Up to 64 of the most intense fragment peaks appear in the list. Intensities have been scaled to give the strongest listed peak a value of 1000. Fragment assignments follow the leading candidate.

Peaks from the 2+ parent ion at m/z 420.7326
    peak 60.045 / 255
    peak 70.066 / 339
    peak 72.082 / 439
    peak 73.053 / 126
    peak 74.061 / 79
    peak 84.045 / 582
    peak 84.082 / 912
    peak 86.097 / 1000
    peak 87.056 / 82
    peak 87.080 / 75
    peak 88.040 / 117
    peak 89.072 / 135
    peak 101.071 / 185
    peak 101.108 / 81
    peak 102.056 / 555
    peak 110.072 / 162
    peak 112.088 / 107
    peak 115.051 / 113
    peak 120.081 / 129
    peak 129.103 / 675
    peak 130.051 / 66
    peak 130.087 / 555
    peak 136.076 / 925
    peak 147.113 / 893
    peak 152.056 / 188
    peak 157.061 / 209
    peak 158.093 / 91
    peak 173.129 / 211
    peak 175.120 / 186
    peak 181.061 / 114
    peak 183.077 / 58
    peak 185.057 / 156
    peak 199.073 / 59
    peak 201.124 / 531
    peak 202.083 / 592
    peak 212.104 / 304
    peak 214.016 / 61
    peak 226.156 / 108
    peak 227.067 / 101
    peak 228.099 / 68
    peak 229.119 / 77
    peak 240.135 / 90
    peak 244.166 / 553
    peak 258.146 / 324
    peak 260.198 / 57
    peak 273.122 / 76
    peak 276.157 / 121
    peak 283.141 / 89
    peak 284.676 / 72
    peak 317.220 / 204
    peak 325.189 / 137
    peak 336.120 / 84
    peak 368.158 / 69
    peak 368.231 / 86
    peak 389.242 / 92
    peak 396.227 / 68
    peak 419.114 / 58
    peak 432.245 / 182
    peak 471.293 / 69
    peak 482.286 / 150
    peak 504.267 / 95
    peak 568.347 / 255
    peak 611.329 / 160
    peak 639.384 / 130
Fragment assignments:
y1+ +K: 147.11
y2+ +P: 244.17
y4+ +NI: 471.29
y5+ +P: 568.35
y5++: 284.68
y6+ +A: 639.38
b2+ +SN: 202.08
b3+ +A: 273.12
y1-H2O+: 129.10
y1-NH3+: 130.09
y2-H2O+: 226.16
b2-NH3+: 185.06
a1+: 60.05
internal NAP: 283.14
internal PNI: 325.19
internal APNI: 396.23
imm P: 70.07
imm K-NH3: 84.08
imm L/I: 86.10
imm N: 87.06
imm K: 101.11
Suggested sequence: SNAPNIPK
ID confidence: near certain
Molecular formula: C36H61N11O12 | Theoretical neutral mass: 839.4501 Da | Intensity explained: 48% | Cleavages seen: 5 of 7 | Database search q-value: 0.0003 | Source protein: Oligosaccharyltransferase complex subunit OSTC (OSTC, Q9NRP0) | Position in protein: 107-114 | Protein's organism: Homo sapiens | Observed mass: 839.451 Da

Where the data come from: Species sampled: Homo sapiens. Experimental condition: time: 7 h; method: label-free. Digestion: trypsin. Peptide fragmentation: HCD.